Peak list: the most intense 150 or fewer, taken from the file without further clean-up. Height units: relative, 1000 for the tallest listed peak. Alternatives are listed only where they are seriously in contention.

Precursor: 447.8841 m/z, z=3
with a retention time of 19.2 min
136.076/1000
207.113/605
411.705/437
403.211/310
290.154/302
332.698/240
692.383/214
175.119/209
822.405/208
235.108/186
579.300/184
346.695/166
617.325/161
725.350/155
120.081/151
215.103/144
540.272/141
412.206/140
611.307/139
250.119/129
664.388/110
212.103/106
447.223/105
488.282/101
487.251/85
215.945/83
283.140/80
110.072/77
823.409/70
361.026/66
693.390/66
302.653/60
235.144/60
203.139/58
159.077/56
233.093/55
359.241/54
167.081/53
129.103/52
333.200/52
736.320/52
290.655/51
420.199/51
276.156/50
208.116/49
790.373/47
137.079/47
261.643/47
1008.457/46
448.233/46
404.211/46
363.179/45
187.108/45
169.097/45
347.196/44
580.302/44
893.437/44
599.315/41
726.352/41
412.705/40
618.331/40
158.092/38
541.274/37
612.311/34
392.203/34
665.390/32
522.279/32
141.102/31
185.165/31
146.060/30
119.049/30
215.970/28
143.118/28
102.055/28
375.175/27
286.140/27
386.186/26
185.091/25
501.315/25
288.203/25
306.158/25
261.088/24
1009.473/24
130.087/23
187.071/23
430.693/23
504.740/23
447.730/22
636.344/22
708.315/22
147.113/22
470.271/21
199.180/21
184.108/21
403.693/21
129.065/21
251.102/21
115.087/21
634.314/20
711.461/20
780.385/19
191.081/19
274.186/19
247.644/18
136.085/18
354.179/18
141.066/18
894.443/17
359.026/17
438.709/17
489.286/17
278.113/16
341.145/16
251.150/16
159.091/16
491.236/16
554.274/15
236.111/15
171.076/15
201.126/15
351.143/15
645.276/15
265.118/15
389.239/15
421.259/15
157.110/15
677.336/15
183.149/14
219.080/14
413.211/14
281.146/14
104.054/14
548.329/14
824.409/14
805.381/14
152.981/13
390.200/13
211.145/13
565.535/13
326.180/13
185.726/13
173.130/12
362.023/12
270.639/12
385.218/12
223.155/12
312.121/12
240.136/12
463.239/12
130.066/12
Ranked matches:
- AYVDAPNAHPMR 99%
PTMs: none; Formula: C58H88N18O17S; Calculated monoisotopic mass: 1340.6296 Da; Precursor error: +0.7 ppm; Explained intensity: 54%; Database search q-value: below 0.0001; From protein: Nicalin (EmuJ_000825400, A0A068YE75); Order not shown by the fragments: A1-Y2
Fragment ions: imm. M at 104.05; imm. H at 110.07; imm. Y at 136.08; imm. Y+i at 137.08; internal AP-CO at 141.10; y1-H2O at 157.11; y1-NH3 at 158.09; internal DA-CO at 159.08; internal AP at 169.10; y1 at 175.12; internal PN-CO at 184.11; internal DA at 187.07; internal VD-CO at 187.11; a2 at 207.11; a2+i at 208.12; internal PN at 212.10; internal VD at 215.10; b2 at 235.11; b2+i at 236.11; y4(2+) at 270.64; internal APN at 283.14; internal VDA at 286.14; y2 at 306.16; internal APNA at 354.18; y6(2+) at 363.18; y3-NH3 at 386.19; y3 at 403.21; y3+i at 404.21; y7(2+) at 411.71; y7(2+)+i at 412.21; y7(2+)+2i at 412.71; internal PNAH at 420.20; y8-NH3(2+) at 438.71; y9(2+) at 504.74; y4 at 540.27; y4+i at 541.27; y10(2+) at 554.27; y5 at 611.31; y5+i at 612.31; y6-NH3 at 708.32; y6 at 725.35; y6+i at 726.35; y7-NH3 at 805.38; y7 at 822.41; y7+i at 823.41; y7+2i at 824.41; y8 at 893.44; y8+i at 894.44; y9 at 1008.46
Looks chimeric with: NYEEALR (2+), giving b2 at 278.11; y2 at 288.20; y3 at 359.24; y4 at 488.28; y5 at 617.33; y6 at 780.39

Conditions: organism=Echinococcus multilocularis. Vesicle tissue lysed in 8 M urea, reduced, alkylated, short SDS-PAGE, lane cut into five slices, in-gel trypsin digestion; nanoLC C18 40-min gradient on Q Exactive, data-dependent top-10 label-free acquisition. Recorded for this sample: material: metacestode vesicle tissue; method: nanoLC C18, Q Exactive, data-dependent label-free. Digestion protease: trypsin. Ion dissociation was performed by HCD.